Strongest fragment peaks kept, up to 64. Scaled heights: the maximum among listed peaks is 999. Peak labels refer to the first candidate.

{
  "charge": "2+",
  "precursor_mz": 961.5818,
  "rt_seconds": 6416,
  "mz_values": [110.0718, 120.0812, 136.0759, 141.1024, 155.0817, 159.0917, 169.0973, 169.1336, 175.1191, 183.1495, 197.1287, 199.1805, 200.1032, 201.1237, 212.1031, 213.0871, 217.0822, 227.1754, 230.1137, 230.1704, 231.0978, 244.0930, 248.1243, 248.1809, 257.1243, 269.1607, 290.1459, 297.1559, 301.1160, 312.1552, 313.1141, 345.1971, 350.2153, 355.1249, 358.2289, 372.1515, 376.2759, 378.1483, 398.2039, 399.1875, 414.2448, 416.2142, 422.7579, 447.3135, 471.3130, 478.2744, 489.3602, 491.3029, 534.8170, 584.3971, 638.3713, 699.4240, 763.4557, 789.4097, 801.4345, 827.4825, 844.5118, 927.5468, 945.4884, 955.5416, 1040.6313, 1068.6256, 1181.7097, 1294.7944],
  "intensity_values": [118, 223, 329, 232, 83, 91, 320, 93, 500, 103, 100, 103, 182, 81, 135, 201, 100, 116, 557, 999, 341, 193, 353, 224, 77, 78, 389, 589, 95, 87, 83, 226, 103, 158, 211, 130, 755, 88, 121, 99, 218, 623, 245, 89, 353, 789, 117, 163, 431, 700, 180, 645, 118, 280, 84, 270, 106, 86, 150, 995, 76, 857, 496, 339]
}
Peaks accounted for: [(248.1243, "y2"), (416.2142, "y4"), (358.2289, "b1"), (471.3130, "b2"), (584.3971, "b3"), (699.4240, "b4"), (827.4825, "b5"), (955.5416, "b6"), (1068.6256, "b7"), (1181.7097, "b8"), (1294.7944, "b9"), (230.1137, "y2-H2O"), (231.0978, "y2-NH3"), (398.2039, "y4-H2O"), (399.1875, "y4-NH3"), (927.5468, "a6"), (1040.6313, "a7"), (297.1559, "PAQ internal"), (372.1515, "DQQ internal"), (230.1704, "tag ion")]
Plausible peptides:
- (tmt)-QLIDQQLILLVPAQT (confident, 99%)
Modified residues: a TMT 6/10/11-plex tag on the N-terminus
Chemical formula: C85[13C]4H153N20[15N]O25
Calculated mass: 1921.1451 Da
Mass error: +2.1 ppm
Explained intensity: 51%
Backbone bonds with an ion: 11 of 14
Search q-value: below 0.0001
Observed mass: 1921.149 Da
Residues the ladder does not order: L10-V11, P12-A13, Q14-T15

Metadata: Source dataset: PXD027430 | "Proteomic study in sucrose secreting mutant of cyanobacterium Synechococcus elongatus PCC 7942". In terms of species, the sample is from Synechococcus elongatus PCC 7942 = FACHB-805. Experimental condition: strain: PCC 7942. The digestion used trypsin. Mass spectrometer: Q Exactive HF.